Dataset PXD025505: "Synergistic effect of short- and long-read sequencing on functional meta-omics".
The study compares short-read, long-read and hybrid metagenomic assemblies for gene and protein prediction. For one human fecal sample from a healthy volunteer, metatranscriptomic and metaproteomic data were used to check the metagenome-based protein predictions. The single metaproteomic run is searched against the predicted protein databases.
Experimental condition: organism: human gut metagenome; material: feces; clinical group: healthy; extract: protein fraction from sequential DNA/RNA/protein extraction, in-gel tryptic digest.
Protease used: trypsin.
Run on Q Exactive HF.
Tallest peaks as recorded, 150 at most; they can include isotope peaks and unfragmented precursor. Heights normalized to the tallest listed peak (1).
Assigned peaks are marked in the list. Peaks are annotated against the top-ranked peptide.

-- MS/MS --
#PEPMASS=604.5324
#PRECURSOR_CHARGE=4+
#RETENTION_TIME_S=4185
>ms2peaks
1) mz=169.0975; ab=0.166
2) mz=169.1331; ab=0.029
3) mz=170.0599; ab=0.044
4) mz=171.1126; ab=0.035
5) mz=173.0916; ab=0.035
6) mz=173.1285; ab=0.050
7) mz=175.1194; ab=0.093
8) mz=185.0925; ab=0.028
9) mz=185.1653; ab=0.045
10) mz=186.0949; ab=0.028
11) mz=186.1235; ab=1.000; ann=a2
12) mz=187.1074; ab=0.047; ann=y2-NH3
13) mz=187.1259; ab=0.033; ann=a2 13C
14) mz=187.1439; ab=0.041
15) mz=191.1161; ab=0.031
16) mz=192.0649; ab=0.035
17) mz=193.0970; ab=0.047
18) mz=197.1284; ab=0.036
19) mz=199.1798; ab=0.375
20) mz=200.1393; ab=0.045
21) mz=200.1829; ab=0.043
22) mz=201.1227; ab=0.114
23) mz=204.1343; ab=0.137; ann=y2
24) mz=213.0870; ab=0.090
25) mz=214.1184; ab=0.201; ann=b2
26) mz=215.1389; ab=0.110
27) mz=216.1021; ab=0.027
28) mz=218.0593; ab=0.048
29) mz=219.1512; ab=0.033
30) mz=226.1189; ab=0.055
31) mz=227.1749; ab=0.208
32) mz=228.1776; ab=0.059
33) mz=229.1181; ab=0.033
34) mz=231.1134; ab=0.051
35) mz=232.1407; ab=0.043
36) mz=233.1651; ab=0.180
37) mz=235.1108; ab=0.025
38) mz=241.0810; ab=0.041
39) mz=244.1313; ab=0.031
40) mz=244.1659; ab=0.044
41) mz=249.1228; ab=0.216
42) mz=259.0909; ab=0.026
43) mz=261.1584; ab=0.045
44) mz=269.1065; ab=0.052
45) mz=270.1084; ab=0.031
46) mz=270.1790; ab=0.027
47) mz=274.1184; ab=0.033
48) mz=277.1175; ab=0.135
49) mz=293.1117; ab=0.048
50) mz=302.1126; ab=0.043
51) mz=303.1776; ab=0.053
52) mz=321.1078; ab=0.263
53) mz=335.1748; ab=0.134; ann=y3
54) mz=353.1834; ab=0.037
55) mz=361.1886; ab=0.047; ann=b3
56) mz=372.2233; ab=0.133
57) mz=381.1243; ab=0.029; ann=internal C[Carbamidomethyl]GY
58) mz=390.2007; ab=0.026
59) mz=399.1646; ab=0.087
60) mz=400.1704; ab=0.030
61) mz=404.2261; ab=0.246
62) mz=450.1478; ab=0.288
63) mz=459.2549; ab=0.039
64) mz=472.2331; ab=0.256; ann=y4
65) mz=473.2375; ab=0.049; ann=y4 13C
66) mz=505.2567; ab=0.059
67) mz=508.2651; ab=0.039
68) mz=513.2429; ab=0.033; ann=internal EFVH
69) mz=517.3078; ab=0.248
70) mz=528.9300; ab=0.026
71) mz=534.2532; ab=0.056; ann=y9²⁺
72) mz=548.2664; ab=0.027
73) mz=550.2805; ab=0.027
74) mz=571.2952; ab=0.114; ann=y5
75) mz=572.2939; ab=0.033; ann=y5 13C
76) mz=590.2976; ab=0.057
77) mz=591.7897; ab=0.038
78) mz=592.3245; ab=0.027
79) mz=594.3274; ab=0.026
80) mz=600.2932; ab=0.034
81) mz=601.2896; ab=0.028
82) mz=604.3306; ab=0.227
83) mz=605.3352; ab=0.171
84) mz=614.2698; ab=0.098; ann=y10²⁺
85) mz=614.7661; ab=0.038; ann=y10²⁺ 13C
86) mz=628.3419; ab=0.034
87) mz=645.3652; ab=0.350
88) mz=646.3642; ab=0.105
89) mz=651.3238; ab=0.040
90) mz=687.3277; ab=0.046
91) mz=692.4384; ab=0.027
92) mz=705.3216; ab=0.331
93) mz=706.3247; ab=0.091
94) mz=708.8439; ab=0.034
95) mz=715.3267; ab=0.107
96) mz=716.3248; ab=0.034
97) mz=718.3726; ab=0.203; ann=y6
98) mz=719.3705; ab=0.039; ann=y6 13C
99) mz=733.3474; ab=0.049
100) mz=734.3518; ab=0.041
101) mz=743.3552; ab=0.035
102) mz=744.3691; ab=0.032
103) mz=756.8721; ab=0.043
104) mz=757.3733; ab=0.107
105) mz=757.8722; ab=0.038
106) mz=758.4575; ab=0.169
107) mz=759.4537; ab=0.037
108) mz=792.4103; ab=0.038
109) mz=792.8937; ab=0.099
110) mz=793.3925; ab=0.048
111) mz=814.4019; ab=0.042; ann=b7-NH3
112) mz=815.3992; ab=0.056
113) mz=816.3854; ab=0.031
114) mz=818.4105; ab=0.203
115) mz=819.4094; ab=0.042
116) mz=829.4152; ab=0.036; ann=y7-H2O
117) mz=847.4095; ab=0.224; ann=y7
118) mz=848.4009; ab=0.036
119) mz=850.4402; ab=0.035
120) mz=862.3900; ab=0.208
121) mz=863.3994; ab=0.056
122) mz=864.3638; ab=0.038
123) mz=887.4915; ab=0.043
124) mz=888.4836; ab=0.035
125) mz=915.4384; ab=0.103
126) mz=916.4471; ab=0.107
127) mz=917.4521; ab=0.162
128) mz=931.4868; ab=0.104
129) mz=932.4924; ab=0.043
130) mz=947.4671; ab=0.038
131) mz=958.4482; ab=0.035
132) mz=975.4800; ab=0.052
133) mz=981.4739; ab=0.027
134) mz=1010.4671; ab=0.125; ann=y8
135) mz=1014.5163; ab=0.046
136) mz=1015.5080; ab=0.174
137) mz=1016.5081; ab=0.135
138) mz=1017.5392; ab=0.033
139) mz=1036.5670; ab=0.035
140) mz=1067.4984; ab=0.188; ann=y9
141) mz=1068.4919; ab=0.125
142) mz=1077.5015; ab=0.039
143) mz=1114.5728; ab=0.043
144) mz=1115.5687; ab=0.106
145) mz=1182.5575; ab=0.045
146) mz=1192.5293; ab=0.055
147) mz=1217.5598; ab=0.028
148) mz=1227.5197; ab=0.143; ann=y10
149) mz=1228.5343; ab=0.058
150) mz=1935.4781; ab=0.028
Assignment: NVFLDKNDEIC[Carbamidomethyl]GYEFVHMGK (prob. 99%)
PTMs: carbamidomethylation on C11
Monoisotopic mass: 2414.1035 Da
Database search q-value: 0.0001
Residues the ladder does not order: N1-V2, L4-I10, G19-K20